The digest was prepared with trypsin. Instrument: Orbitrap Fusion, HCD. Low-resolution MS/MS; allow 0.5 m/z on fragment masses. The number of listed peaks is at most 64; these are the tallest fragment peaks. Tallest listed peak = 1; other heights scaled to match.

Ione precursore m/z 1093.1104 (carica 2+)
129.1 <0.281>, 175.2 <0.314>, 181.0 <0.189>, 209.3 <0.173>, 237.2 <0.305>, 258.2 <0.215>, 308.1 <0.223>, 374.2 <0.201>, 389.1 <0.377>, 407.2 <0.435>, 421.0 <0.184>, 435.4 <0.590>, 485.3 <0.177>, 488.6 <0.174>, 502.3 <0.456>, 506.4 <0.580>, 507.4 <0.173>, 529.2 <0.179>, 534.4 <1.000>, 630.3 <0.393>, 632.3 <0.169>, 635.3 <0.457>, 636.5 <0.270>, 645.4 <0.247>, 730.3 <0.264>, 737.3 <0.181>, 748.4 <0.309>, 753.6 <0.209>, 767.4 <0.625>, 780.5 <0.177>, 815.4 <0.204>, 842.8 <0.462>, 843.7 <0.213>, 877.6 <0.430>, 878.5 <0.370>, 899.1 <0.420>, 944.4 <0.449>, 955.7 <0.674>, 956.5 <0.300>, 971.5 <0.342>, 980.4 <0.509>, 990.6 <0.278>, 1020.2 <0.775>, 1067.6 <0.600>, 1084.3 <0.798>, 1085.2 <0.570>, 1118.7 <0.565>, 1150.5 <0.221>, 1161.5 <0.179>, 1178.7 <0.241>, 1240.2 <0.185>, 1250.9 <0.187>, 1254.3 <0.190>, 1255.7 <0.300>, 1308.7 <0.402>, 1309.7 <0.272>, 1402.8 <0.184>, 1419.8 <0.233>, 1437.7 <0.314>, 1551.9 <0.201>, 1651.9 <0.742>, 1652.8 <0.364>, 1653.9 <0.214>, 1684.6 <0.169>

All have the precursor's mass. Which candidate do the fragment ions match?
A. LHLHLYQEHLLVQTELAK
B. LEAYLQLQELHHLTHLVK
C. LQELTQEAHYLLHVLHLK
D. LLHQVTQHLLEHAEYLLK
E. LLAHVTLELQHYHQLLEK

Answer: E

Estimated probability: 0.99
Explained peaks: 534.4 b5; 1084.3 prec-H2O^2; 1020.2 b17^2; 1651.9 y13; 955.7 b16^2; 767.4 y6; 1067.6 y8; 435.4 b4; 506.4 a5; 1118.7 b10; 980.4 y16^2; 635.3 b6; 502.3 y4; 944.4 y15^2; 877.6 b8; 899.1 b15^2; 1308.7 y10; 630.3 y5; 389.1 y3; 1652.8 y13 isotope; 1437.7 y11; 748.4 b7; 1255.7 b11; 129.1 y1-H2O; 990.6 b9; 1309.7 y10 isotope; 730.3 b7-H2O; 1419.8 y11-H2O; 258.2 y2-H2O; 485.3 y4-NH3; 209.3 b2-H2O